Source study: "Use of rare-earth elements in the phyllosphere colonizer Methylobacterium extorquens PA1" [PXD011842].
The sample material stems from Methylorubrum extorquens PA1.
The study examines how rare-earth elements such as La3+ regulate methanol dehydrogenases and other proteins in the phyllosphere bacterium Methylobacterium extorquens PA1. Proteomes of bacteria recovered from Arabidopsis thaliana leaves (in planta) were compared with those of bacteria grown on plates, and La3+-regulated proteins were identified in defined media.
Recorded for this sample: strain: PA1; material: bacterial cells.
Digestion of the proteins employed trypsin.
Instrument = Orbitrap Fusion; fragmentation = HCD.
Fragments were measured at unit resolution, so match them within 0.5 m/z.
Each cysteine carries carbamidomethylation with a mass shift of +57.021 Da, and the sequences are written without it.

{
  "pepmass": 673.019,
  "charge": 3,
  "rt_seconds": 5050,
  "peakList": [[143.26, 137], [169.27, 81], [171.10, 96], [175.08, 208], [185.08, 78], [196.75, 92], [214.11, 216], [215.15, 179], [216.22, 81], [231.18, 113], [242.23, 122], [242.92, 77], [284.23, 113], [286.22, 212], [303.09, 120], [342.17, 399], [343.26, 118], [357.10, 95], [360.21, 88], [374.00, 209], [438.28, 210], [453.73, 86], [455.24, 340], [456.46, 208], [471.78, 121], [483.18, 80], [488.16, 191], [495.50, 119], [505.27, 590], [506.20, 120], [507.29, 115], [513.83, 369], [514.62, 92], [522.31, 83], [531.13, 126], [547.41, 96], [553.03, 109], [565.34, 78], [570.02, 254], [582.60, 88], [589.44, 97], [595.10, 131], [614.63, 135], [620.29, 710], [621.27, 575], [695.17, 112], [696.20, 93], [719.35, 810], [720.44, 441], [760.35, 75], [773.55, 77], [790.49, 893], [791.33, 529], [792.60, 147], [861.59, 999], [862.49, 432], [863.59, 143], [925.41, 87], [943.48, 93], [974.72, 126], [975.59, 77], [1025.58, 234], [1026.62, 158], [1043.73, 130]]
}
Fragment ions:
175.08 y1
214.11 b2
303.09 y2
342.17 b3
360.21 y6++
455.24 b4
471.78 b9++
488.16 y9++ or y4-NH3
505.27 y4
506.20 y4 13C
522.31 b10++
570.02 b11-H2O++
614.63 b12++
620.29 y5
719.35 y6
720.44 y6 13C
790.49 y7
791.33 y7 13C
861.59 y8
862.49 y8 13C
First choice: VNQIGSLTETLAAVDMAQR, probability 99%
Mods: none
Formula: C84H145N25O30S
Share of listed intensity explained: 56%
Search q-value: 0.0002
Protein match: Enolase (eno, A9W6G9)
Position in protein: 338-356
Protein's organism: Methylorubrum extorquens
Measured neutral mass: 2016.035 Da
Residues whose order the peaks leave open: V1-N2, G5-E9, M16-A17